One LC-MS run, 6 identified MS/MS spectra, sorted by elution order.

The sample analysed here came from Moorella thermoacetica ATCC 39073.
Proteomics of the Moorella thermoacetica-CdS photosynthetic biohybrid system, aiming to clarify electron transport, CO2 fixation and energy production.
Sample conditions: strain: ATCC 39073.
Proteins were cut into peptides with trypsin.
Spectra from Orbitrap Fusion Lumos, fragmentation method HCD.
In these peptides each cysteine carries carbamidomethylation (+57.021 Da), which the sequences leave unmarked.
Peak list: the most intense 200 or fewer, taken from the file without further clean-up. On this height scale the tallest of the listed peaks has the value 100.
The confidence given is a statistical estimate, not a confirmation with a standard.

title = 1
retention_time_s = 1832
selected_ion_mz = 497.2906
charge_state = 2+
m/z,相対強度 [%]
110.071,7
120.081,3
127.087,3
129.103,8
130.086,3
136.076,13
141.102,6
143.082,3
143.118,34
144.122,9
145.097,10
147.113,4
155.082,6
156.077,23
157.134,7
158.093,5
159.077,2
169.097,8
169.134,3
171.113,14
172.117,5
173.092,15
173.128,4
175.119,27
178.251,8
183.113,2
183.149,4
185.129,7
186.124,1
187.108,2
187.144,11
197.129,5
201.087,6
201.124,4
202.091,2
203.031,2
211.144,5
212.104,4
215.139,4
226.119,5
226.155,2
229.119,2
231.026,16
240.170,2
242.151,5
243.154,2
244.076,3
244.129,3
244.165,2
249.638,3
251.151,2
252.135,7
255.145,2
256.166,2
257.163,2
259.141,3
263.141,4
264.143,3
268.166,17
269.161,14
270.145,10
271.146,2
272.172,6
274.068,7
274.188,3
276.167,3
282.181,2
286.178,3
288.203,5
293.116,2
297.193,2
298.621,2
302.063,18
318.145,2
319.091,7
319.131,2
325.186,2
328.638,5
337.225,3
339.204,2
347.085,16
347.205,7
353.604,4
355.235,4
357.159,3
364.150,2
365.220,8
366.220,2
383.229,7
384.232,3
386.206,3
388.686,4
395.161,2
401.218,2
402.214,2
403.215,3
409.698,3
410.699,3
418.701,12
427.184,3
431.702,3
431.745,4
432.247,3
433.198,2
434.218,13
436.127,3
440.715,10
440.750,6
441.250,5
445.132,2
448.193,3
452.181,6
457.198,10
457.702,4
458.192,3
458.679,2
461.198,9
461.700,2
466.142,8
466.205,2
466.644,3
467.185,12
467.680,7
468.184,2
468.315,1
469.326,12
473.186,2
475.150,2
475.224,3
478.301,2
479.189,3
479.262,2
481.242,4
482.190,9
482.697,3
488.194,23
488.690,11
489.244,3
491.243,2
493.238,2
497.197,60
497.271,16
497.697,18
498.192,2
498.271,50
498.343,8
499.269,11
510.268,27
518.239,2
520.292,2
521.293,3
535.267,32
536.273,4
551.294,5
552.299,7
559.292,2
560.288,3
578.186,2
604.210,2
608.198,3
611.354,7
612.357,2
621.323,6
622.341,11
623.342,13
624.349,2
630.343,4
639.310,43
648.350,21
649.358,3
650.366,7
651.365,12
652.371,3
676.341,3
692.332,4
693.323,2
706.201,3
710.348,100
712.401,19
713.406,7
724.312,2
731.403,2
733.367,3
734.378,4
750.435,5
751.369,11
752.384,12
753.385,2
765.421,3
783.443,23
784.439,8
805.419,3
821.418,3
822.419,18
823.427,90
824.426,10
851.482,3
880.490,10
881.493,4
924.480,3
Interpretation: IPATIPPER - 0.90
Mods: none
Elemental formula: C45H76N12O13
Peak annotations:
y1+ 175.119
y3+ 401.218
y4++ 249.638
y5+ 611.354
y6+ 712.401
y7+ 783.443
y8+ 880.490
y8++ 440.750
b2+ 211.144
b3+ 282.181
b4+ 383.229
y1-NH3+ 158.093
y4-NH3+ 481.242
y7-H2O+ 765.421
y8-H2O++ 431.745
b4-H2O+ 365.220
b5-H2O+ 478.301
a2+ 183.149
a4+ 355.235
b4-H2O+ isotope 366.220
b4+ isotope 384.232
y8-H2O++ isotope 432.247
y8++ isotope 441.250
y5+ isotope 612.357
y6+ isotope 713.406
y7+ isotope 784.439
y8+ isotope 881.493
Probable co-eluting peptide: ATIAEYATR, charge 2, m/z 498.26; its peaks: b2+ 173.092, y2+ 276.167, b3+ 286.178, y3+ 347.205, y4+ 510.268, y5+ 639.310, y6+ 710.348, y8+ 924.480

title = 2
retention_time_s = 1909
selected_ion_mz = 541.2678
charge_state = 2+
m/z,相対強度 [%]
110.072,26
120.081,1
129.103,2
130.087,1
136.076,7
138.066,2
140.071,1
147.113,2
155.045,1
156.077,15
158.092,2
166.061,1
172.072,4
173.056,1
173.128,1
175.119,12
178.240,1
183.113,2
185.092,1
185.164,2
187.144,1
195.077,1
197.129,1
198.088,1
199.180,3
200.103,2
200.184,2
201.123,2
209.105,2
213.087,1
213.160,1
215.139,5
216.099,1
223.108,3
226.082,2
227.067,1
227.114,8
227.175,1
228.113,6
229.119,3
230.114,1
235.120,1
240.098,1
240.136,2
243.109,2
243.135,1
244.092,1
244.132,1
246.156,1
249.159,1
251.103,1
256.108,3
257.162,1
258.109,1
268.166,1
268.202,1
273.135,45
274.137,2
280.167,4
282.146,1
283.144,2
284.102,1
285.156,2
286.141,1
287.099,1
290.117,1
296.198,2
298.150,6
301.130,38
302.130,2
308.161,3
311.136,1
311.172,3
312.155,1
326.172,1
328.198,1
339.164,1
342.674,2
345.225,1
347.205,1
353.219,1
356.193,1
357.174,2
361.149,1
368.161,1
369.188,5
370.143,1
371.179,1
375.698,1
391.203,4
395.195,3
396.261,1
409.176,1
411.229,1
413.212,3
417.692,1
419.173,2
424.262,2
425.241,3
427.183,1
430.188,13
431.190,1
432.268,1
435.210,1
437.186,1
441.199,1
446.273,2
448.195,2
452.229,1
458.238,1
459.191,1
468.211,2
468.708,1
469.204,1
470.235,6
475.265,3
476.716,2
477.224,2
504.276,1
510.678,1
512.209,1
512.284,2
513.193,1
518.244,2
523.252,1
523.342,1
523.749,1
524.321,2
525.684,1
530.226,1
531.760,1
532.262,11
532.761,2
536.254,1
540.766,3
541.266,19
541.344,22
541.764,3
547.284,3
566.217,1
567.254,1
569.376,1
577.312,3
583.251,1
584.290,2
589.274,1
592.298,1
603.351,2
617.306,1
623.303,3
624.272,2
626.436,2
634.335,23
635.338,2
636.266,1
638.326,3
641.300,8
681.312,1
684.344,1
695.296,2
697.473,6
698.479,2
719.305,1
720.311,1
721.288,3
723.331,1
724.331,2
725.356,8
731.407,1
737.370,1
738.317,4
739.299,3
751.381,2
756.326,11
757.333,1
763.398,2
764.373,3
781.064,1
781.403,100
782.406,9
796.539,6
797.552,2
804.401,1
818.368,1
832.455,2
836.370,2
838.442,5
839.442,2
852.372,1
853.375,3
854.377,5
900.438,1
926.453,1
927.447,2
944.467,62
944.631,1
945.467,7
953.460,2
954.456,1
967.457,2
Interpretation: QDLSYQATR - 0.90
Mods: none
Elemental formula: C45H72N14O17
Protein match: Xylose isomerase (Moth_2026, Q2RGW7)
Peak annotations:
y1+ 175.119
y3+ 347.205
y4+ 475.265
y5+ 638.326
y6+ 725.356
y7+ 838.442
y8+ 953.460
b2+ 244.092
b3+ 357.174
y1-NH3+ 158.092
y4-NH3+ 458.238
b2-H2O+ 226.082
b2-NH3+ 227.067
b3-H2O+ 339.164
b4-NH3+ 427.183
a2+ 216.099
prec-H2O++ 532.262
prec++ 541.266
imm Y 136.076
prec-H2O++ isotope 532.761
prec++ isotope 541.764
y7+ isotope 839.442
y8+ isotope 954.456
Probable co-eluting peptide: HYFGMTVAR, charge 2, m/z 541.27; its peaks: y2+ 246.156, b2+ 301.130, y3+ 345.225, y4+ 446.273, b3+ 448.195, y5+ 577.312, y6+ 634.335, y7+ 781.403, y8+ 944.467

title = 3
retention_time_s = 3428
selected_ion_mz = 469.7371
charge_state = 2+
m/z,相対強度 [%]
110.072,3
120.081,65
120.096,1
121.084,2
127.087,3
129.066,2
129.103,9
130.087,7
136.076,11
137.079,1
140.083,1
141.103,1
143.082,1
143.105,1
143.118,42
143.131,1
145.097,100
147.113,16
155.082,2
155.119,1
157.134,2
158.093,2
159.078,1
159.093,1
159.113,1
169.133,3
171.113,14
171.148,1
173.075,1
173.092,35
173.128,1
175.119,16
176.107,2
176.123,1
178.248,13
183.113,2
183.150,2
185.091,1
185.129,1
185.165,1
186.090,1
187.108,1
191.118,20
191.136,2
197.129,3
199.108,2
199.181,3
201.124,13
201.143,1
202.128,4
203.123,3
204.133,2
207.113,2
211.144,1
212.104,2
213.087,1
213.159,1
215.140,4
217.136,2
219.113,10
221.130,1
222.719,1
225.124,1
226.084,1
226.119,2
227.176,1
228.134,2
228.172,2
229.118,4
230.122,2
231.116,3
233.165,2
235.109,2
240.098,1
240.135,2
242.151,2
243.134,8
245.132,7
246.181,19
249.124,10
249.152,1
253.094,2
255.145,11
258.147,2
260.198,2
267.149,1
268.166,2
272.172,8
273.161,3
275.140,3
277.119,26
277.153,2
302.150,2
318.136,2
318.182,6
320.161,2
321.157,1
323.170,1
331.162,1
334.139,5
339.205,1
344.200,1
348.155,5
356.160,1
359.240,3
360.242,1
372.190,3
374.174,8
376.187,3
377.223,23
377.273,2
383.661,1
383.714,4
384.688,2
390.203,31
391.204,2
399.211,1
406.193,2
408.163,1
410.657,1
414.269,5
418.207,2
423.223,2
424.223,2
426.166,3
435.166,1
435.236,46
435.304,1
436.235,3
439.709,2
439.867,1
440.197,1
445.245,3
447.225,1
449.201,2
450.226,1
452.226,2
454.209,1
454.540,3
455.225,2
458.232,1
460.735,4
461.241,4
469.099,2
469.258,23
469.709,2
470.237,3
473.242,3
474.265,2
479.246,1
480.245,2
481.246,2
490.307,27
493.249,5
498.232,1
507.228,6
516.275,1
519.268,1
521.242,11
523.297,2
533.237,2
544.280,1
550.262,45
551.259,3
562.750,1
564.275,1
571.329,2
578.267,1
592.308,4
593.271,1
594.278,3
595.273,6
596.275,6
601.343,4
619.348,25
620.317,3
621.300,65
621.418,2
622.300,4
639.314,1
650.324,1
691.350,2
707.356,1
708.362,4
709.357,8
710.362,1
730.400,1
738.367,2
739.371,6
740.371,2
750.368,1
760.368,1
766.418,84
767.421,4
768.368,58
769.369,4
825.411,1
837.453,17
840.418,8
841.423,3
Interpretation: GLFADYPR - 0.90
Mods: none
Elemental formula: C44H63N11O12
Peak annotations:
y1+ 175.119
y2+ 272.172
y3+ 435.236
y4+ 550.262
y5+ 621.300
y6+ 768.368
y6++ 384.688
b2+ 171.113
b3+ 318.182
y1-NH3+ 158.093
y2-NH3+ 255.145
y3-NH3+ 418.207
y4-NH3+ 533.237
y5-H2O++ 302.150
a2+ 143.118
prec-H2O++ 460.735
FAD internal 334.139
LFAD internal 447.225
imm F 120.081
imm Y 136.076
imm F isotope 121.084
imm Y isotope 137.079
y1+ isotope 176.123
y3+ isotope 436.235
prec-H2O++ isotope 461.241
y5+ isotope 622.300
y6+ isotope 769.369
Probable co-eluting peptide: TAFEIMVK, charge 2, m/z 469.75; its peaks: y1+ 147.113, b2+ 173.092, y2+ 246.181, b3+ 320.161, y3+ 377.223, b4+ 449.201, y4+ 490.307, y5+ 619.348, y6+ 766.418, y7+ 837.453

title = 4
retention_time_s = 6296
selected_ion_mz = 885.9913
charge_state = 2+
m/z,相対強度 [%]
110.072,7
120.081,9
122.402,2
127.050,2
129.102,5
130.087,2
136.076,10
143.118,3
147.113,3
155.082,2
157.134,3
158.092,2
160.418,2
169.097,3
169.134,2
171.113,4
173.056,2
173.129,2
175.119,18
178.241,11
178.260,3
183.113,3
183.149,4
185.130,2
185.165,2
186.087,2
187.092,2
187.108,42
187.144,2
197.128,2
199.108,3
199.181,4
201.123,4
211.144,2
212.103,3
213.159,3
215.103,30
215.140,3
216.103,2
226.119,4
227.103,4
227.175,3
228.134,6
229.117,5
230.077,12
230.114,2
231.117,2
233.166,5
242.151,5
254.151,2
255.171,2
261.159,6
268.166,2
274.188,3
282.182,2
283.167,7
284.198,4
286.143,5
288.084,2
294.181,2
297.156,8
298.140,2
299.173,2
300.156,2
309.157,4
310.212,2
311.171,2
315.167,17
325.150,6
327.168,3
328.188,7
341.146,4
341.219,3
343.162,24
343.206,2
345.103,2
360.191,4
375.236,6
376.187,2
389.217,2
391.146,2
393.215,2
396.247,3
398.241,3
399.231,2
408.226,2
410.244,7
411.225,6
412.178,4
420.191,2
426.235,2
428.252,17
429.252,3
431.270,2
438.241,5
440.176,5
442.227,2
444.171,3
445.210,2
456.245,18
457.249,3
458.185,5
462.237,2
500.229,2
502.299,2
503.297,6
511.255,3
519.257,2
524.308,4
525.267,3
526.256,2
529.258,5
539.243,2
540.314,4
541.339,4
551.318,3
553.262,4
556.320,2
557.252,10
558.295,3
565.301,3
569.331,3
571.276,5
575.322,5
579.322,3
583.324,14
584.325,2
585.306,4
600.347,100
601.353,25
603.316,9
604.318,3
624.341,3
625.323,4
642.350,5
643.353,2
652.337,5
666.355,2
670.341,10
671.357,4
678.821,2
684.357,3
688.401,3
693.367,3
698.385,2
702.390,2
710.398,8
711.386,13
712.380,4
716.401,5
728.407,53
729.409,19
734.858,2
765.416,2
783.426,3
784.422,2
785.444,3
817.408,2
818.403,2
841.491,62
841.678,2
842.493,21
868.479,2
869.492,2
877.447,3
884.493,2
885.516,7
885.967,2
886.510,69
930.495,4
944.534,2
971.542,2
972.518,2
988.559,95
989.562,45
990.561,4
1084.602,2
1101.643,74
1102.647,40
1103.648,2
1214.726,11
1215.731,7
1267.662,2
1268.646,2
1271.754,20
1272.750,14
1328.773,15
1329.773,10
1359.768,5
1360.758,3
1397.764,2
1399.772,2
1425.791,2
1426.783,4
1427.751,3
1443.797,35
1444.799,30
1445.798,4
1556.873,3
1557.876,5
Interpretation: DVLDGGLLFIQPGATVR - 0.99
Mods: none
Elemental formula: C80H131N21O24
Peak annotations:
y1+ 175.119
y2+ 274.188
y3+ 375.236
y5+ 503.297
y6+ 600.347
y7+ 728.407
y8+ 841.491
y9+ 988.559
y10+ 1101.643
y11+ 1214.726
y12+ 1271.754
y13+ 1328.773
y14+ 1443.797
y15+ 1556.873
b2+ 215.103
b3+ 328.188
b6+ 557.252
b7+ 670.341
b8+ 783.426
b9+ 930.495
y1-NH3+ 158.092
y6-NH3+ 583.324
y7-H2O+ 710.398
y7-NH3+ 711.386
y14-H2O+ 1425.791
y14-NH3+ 1426.783
b6-H2O+ 539.243
b7-H2O+ 652.337
b8-H2O+ 765.416
a2+ 187.108
a7+ 642.350
GL-CO internal 143.118
PG internal 155.082
GL internal 171.113
DG internal 173.056
TV-CO internal 173.129
TV-H2O internal 183.113
VL-CO internal 185.165
LL-CO internal 199.181
TV internal 201.123
GAT-H2O internal 212.103
VL internal 213.159
QP internal 226.119
LL internal 227.175
GGL internal 228.134
LD internal 229.117
DGG internal 230.077
GAT internal 230.114
LF-CO internal 233.166
IQ internal 242.151
LF internal 261.159
GLL internal 284.198
LDG internal 286.143
PGAT internal 327.168
GGLL internal 341.219
LDGG internal 343.162
FIQ internal 389.217
PGATV internal 426.235
imm F 120.081
y6-NH3+ isotope 584.325
y6+ isotope 601.353
a7+ isotope 643.353
y7+ isotope 729.409
y8+ isotope 842.493
y9+ isotope 989.562
y9+ 2nd isotope 990.561
y10+ isotope 1102.647
y10+ 2nd isotope 1103.648
y11+ isotope 1215.731
y12+ isotope 1272.750
y13+ isotope 1329.773
y14+ isotope 1444.799
y14+ 2nd isotope 1445.798
y15+ isotope 1557.876

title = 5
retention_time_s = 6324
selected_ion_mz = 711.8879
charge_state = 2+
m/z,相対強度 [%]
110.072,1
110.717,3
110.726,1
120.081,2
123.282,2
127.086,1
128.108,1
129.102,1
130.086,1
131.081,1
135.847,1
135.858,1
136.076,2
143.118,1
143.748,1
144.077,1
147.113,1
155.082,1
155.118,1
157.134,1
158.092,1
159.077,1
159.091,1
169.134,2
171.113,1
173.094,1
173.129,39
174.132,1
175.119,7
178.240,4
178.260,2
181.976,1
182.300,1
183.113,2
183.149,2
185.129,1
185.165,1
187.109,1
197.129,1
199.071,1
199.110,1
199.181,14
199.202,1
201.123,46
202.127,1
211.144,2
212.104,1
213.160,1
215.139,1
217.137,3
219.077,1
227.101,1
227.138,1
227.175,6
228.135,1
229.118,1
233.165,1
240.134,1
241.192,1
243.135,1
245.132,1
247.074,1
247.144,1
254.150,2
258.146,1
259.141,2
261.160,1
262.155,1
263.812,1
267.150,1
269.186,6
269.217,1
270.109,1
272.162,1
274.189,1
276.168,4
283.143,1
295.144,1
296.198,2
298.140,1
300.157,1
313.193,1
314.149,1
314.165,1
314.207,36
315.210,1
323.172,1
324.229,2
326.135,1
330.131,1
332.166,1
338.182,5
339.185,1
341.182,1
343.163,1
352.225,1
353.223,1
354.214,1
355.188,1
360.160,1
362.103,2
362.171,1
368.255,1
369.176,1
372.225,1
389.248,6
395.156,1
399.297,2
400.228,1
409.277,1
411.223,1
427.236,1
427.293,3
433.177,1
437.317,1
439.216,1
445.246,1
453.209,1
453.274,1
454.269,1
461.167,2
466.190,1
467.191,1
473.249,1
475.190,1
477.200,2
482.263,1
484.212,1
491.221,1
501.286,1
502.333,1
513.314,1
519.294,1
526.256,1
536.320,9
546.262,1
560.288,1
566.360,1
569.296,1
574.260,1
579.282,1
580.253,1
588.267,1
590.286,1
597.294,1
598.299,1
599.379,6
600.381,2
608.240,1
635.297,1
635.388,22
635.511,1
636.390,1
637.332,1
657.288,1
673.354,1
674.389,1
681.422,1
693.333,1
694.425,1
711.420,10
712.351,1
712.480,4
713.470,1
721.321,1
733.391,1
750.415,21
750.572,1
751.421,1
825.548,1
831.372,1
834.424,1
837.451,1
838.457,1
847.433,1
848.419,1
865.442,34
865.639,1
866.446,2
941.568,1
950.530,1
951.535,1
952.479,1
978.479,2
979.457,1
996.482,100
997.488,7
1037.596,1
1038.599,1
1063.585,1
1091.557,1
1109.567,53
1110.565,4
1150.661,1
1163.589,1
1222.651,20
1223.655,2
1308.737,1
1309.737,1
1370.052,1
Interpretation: SLLIMDDVFLTR - 0.99
Mods: none
Elemental formula: C64H107N15O19S
Peak annotations:
y1+ 175.119
y2+ 276.168
y3+ 389.248
y4+ 536.320
y5+ 635.388
y6+ 750.415
y7+ 865.442
y8+ 996.482
y9+ 1109.567
y10+ 1222.651
b2+ 201.123
b3+ 314.207
b4+ 427.293
b6+ 673.354
y1-NH3+ 158.092
y2-NH3+ 259.141
y3-NH3+ 372.225
y4-NH3+ 519.294
y6-NH3+ 733.391
y7-H2O+ 847.433
y7-NH3+ 848.419
y8-H2O+ 978.479
y8-NH3+ 979.457
y9-H2O+ 1091.557
b2-H2O+ 183.113
b3-H2O+ 296.198
b4-H2O+ 409.277
a2+ 173.129
a4+ 399.297
LT-H2O internal 197.129
LL-CO internal 199.181
LT internal 215.139
IM-CO internal 217.137
LL internal 227.175
FL-CO internal 233.165
IM internal 245.132
MD internal 247.074
VF internal 247.144
FL internal 261.160
DDV internal 330.131
IMD internal 360.160
MDD internal 362.103
DVF internal 362.171
MDDV internal 461.167
DDVF internal 477.200
imm F 120.081
a2+ isotope 174.132
b2+ isotope 202.127
b3+ isotope 315.210
y5+ isotope 636.390
y6+ isotope 751.421
y7+ isotope 866.446
y8+ isotope 997.488
y9+ isotope 1110.565
y10+ isotope 1223.655
Probable co-eluting peptide: LGTSILSILADYR, charge 2, m/z 711.40; its peaks: b2+ 171.113, b3+ 272.162, y2+ 338.182, y3+ 453.209, y5+ 637.332, y7+ 837.451, y8+ 950.530

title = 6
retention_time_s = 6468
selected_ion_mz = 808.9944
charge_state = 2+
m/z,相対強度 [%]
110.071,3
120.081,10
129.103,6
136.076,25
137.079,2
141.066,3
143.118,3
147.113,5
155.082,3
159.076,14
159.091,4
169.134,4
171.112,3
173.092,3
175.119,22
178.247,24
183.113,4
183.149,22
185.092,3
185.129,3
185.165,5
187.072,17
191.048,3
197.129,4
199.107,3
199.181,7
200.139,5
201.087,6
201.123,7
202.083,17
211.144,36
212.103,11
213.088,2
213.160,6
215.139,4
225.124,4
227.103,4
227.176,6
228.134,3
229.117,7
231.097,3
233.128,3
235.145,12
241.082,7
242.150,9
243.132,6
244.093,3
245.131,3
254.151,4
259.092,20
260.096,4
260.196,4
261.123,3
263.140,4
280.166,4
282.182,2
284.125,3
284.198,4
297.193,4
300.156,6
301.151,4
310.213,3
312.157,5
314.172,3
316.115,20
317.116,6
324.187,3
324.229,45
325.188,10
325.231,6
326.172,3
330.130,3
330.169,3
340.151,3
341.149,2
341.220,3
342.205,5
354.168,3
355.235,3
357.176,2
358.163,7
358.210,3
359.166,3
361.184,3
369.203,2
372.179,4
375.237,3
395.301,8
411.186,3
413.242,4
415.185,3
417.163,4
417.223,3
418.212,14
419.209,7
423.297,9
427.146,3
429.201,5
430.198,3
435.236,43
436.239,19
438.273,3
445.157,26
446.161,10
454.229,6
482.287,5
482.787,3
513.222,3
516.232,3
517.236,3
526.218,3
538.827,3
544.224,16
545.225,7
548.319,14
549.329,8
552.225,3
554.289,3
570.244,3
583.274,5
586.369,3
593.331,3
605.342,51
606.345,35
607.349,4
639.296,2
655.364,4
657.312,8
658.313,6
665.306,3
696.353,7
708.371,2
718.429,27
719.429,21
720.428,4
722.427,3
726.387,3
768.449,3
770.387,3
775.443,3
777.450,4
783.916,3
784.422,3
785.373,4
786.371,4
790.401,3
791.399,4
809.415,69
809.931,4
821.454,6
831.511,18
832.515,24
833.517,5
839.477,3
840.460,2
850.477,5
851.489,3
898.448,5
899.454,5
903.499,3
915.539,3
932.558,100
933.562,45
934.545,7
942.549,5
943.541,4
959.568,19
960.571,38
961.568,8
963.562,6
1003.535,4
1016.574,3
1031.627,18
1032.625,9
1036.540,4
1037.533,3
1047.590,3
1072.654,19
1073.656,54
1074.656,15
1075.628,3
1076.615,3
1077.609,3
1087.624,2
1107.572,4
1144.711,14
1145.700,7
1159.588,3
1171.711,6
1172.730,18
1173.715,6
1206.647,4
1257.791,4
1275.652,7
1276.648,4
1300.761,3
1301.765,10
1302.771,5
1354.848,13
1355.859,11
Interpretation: YVPLLVPIFLSSIR - 0.90
Mods: none
Elemental formula: C80H129N17O18
Peak annotations:
y1+ 175.119
y3+ 375.237
y6+ 722.427
y8+ 932.558
y9+ 1031.627
y10+ 1144.711
y11+ 1257.791
y12+ 1354.848
b2+ 263.140
y3-NH3+ 358.210
y8-NH3+ 915.539
b2-H2O+ 245.131
a2+ 235.145
imm F 120.081
imm Y 136.076
imm Y isotope 137.079
y8+ isotope 933.562
y9+ isotope 1032.625
y12+ isotope 1355.859
Probable co-eluting peptide: FM(ox)NPALEQMAAVASQLLQEYR, charge 3, m/z 809.40; its peaks: y5+ 708.371, y6+ 821.454, y8+ 1036.540, y10+ 1206.647